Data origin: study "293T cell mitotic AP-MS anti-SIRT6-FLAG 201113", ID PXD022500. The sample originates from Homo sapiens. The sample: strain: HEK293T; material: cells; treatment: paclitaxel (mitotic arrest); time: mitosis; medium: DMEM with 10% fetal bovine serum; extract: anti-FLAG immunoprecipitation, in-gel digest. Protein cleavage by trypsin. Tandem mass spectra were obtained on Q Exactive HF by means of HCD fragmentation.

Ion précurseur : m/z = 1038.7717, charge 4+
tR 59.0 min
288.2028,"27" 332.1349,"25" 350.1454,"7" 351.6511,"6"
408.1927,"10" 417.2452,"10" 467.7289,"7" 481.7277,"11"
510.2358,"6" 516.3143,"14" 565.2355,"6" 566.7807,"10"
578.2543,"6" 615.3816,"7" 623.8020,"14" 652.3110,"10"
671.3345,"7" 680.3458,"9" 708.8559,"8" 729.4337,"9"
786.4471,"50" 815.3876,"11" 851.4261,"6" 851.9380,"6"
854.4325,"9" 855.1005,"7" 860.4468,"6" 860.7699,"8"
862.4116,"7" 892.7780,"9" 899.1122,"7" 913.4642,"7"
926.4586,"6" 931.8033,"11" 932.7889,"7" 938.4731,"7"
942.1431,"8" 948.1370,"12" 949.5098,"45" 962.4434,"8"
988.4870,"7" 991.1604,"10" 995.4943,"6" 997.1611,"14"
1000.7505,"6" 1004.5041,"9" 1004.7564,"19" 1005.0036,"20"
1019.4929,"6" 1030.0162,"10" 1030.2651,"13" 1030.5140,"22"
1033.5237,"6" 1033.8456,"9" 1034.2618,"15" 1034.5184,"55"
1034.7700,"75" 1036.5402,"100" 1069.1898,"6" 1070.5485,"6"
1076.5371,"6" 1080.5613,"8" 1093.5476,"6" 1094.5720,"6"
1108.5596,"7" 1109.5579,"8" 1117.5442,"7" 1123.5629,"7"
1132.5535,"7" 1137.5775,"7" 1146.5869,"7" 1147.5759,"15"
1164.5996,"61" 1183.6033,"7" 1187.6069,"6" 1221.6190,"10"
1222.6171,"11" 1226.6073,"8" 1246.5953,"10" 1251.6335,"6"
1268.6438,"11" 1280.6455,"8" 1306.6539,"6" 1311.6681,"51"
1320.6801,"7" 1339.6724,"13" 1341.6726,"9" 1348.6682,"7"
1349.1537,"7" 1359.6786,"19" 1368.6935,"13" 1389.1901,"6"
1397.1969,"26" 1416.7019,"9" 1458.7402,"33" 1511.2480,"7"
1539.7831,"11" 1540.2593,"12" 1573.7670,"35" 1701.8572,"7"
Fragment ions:
288.2028,y2
417.2452,y3
516.3143,y4
615.3816,y5
786.4471,y7
949.5098,y8
1036.5402,y9
1164.5996,y10
1311.6681,y11
1458.7402,y12
1573.7670,y13
1701.8572,y14
851.4261,y14++
1137.5775,y19++
1251.6335,y21++
1348.6682,y22++
1397.1969,y23++
931.8033,y23+++
1306.6539,y33+++
1004.5041,y34++++
350.1454,b3
351.6511,b6++
408.1927,b7++
962.4434,b8
481.7277,b8++
1132.5535,b10
566.7807,b10++
1246.5953,b11
623.8020,b11++
1359.6786,b12
680.3458,b12++
1146.5869,y10-H2O
1147.5759,y10-NH3
1339.6724,y22-H2O++
332.1349,b3-H2O
1341.6726,b12-H2O
671.3345,b12-H2O++
1034.2618,parent-H2O++++
1034.5184,parent-NH3++++
510.2358,int FFQS
565.2355,int PDSHQ
1004.7564,y34++++ isotope
1005.0036,y34++++ 2nd isotope
1034.7700,parent-NH3++++ isotope
Leading candidate: HPDSHQLFIGNLPH[Carbamidomethyl]EVDKSELKDFFQSYGNVVELR (confidence 50%); or HPDSHQLFIGNLPHEVDKSE[Carbamidomethyl]LKDFFQSYGNVVELR (confidence 5%); or HPDSHQLFIGNLPHEVDK[Carbamidomethyl]SELKDFFQSYGNVVELR (confidence 5%)
Observed mass: 4151.058 Da